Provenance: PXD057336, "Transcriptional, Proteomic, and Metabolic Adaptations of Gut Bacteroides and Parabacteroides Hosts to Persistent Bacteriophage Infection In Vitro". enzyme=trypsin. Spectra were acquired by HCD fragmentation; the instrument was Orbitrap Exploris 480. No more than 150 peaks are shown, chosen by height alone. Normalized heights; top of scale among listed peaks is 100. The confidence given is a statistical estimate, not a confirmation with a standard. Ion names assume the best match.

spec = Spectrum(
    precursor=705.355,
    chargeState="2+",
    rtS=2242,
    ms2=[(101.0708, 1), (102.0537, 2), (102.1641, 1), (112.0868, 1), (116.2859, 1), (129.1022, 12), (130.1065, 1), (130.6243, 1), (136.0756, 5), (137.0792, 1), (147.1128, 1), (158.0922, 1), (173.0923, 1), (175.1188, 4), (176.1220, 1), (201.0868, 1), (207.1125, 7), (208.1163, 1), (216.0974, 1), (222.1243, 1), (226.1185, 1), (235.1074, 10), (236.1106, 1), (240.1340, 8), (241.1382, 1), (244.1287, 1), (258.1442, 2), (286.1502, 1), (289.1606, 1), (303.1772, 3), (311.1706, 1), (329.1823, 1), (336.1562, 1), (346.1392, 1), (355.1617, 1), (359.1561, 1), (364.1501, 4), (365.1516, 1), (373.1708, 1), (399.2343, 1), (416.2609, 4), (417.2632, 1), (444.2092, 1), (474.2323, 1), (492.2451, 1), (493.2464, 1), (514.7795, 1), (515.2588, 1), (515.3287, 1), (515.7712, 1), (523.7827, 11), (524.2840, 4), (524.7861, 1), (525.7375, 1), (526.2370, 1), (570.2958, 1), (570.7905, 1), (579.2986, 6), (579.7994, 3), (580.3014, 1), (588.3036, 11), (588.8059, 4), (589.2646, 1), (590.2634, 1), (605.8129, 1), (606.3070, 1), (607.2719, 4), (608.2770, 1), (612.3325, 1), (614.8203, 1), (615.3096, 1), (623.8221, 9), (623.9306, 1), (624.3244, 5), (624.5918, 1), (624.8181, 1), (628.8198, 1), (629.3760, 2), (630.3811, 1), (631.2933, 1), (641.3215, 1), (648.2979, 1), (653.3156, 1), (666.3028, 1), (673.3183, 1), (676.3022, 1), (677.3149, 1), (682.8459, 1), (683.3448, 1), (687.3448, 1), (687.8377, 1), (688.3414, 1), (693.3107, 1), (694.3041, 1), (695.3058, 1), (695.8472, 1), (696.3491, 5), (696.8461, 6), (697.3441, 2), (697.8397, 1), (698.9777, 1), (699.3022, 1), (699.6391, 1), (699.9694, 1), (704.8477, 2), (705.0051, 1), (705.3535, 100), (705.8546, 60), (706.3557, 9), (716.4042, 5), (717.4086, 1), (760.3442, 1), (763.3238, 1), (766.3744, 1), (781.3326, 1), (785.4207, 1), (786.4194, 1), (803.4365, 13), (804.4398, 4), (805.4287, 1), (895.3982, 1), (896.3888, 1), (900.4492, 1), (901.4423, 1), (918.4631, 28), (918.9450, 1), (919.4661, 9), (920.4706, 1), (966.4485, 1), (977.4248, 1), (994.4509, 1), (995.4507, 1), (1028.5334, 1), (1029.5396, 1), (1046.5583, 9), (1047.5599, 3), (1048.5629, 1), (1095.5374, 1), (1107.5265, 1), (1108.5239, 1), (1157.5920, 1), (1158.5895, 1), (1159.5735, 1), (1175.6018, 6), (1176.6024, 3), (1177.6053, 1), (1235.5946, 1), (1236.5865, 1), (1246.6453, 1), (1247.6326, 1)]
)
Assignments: 175.1188 -> y1 +R | 303.1772 -> y2 +Q | 416.2609 -> y3 +L | 515.3287 -> y4 +V | 629.3760 -> y5 +N | 716.4042 -> y6 +S | 803.4365 -> y7 +S | 918.4631 -> y8 +D | 1046.5583 -> y9 +K | 523.7827 -> y9++ | 1175.6018 -> y10 +E | 588.3036 -> y10++ | 1246.6453 -> y11 +A | 623.8221 -> y11++ | 235.1074 -> b2 +YA | 364.1501 -> b3 +E | 492.2451 -> b4 +K | 607.2719 -> b5 +D | 694.3041 -> b6 +S | 781.3326 -> b7 +S | 994.4509 -> b9 +NV | 1107.5265 -> b10 +L | 1235.5946 -> b11 +Q | 158.0922 -> y1-NH3 | 286.1502 -> y2-NH3 | 399.2343 -> y3-NH3 | 785.4207 -> y7-H2O | 900.4492 -> y8-H2O | 1029.5396 -> y9-NH3 | 514.7795 -> y9-H2O++ | 1157.5920 -> y10-H2O | 579.2986 -> y10-H2O++ | 614.8203 -> y11-H2O++ | 615.3096 -> y11-NH3++ | 346.1392 -> b3-H2O | 474.2323 -> b4-H2O | 589.2646 -> b5-H2O | 763.3238 -> b7-H2O | 977.4248 -> b9-NH3 | 207.1125 -> a2 | 336.1562 -> a3 | 966.4485 -> a9 | 696.3491 -> prec-H2O++ | 696.8461 -> prec-NH3++ | 705.3535 -> prec++ | 173.0923 -> internal-AE-CO | 201.0868 -> internal-AE | 240.1340 -> internal-EK-H2O | 244.1287 -> internal-KD | 258.1442 -> internal-EK | 311.1706 -> internal-AEK-H2O | 329.1823 -> internal-AEK | 355.1617 -> internal-EKD-H2O | 373.1708 -> internal-EKD | 444.2092 -> internal-AEKD | 101.0708 -> Imm-Q | 102.0537 -> Imm-E | 112.0868 -> Imm-R-NH3 | 136.0756 -> Imm-Y | 137.0792 -> Imm-Y iso1 | 176.1220 -> y1 iso1 | 208.1163 -> a2 iso1 | 236.1106 -> b2 iso1 | 241.1382 -> internal-EK-H2O iso1 | 365.1516 -> b3 iso1 | 417.2632 -> y3 iso1 | 493.2464 -> b4 iso1 | 524.2840 -> y9++ iso1 | 524.7861 -> y9++ iso2 | 579.7994 -> y10-H2O++ iso1 | 580.3014 -> y10-H2O++ iso2 | 588.8059 -> y10++ iso1 | 590.2634 -> b5-H2O iso1 | 608.2770 -> b5 iso1 | 624.3244 -> y11++ iso1 | 630.3811 -> y5 iso1 | 695.3058 -> b6 iso1 | 697.3441 -> prec-NH3++ iso1 | 697.8397 -> prec-NH3++ iso2 | 705.8546 -> prec++ iso1 | 706.3557 -> prec++ iso2 | 717.4086 -> y6 iso1 | 786.4194 -> y7-H2O iso1 | 804.4398 -> y7 iso1 | 919.4661 -> y8 iso1 | 920.4706 -> y8 iso2 | 995.4507 -> b9 iso1 | 1047.5599 -> y9 iso1 | 1048.5629 -> y9 iso2 | 1108.5239 -> b10 iso1 | 1158.5895 -> y10-H2O iso1 | 1176.6024 -> y10 iso1 | 1177.6053 -> y10 iso2
ID: YAEKDSSNVLQR
Posterior probability: 99%
Mods: none; Elemental formula: C59H96N18O22; Theoretical neutral mass: 1408.6947 Da; Bonds covered: 11 of 11; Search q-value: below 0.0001; Measured neutral mass: 1408.695 Da